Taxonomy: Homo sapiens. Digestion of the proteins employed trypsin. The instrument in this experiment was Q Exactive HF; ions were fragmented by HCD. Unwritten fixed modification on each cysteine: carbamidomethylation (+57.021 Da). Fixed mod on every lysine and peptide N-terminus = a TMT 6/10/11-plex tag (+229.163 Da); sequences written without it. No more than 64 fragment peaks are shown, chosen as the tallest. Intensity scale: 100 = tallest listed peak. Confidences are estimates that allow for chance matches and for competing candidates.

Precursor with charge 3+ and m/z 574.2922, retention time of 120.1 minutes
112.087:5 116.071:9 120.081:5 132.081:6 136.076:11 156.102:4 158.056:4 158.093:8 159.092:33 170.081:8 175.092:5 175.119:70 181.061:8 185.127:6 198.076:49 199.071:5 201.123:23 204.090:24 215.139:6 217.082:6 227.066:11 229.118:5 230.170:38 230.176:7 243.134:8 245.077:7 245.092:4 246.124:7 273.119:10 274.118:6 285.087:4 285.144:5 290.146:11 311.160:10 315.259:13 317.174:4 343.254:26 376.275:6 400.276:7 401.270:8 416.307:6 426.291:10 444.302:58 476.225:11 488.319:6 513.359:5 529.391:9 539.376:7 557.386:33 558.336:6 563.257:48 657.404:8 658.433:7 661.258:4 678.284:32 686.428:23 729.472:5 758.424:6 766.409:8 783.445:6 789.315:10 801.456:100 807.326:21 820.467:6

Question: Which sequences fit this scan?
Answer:
1. LTLEDLEDSWDR, 0.99

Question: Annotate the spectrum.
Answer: immonium R-NH3 (112.087), y1-NH3 (158.093), immonium W (159.092), y1 (175.119), int. DL-CO (201.123), int. TL (215.139), int. ED-CO (217.082), int. ED-H2O (227.066), int. DL (229.118), tag ion (230.170), int. LE (243.134), int. ED (245.077), int. SW-CO (246.124), y2-NH3 (273.119), int. SW (274.118), y2 (290.146), a1 (315.259), b1 (343.254), a2 (416.307), b2-H2O (426.291), b2 (444.302), y3 (476.225), a3 (529.391), b3-H2O (539.376), b3 (557.386), y4 (563.257), a4 (658.433), y5-NH3 (661.258), y5 (678.284), b4 (686.428), b5-H2O (783.445), y6-H2O (789.315), b5 (801.456), y6 (807.326)

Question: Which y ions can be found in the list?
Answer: y1, y2, y3, y4, y5 and y6.

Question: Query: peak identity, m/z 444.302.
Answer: mz=444.302; ion=b2; description=the first 2 residues (LT), charge 1+